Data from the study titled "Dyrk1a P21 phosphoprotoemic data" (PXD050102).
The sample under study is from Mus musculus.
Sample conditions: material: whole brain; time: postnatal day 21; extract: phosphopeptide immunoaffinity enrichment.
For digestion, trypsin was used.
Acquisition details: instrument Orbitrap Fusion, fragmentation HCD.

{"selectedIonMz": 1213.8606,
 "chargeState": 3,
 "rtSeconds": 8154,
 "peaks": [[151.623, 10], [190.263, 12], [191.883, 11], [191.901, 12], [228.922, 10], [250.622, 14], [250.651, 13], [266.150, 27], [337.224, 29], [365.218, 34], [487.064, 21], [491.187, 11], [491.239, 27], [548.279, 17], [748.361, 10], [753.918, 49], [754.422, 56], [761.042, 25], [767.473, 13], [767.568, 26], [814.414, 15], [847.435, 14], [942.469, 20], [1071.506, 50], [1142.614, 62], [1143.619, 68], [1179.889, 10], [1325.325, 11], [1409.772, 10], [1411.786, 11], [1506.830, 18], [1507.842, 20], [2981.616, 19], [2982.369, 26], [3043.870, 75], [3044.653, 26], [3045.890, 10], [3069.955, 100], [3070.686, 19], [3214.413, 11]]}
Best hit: [TMTpro]-C[Carbamidomethyl]YSVQEPS[Phospho]EDS[Phospho]EEEPPAVPVVVAESQSAR
Reliability: 0.90
Molecular formula: C141[13C]7H234N36[15N]2O62P2S
Theoretical neutral mass: 3638.5697 Da
Precursor error: -2.7 ppm
Explained intensity: 46%
Protein match: Serine/threonine-protein kinase LMTK1 (Aatk, Q80YE4)
Protein positions: 1168-1196
Taxon: Mus musculus
Observed mass: 3638.560 Da
Peak annotations:
- 266.150: int(PPA)
- 365.218: int(PPAV)
- 548.279: y5
- 748.361: y7
- 753.918: y15(2+)
- 754.422: y15(2+) iso1
- 814.414: b4
- 847.435: y8
- 942.469: b5
- 1071.506: b6
- 1142.614: y11
- 1143.619: y11 iso1
- 1409.772: y14
- 1506.830: y15
- 1507.842: y15 iso1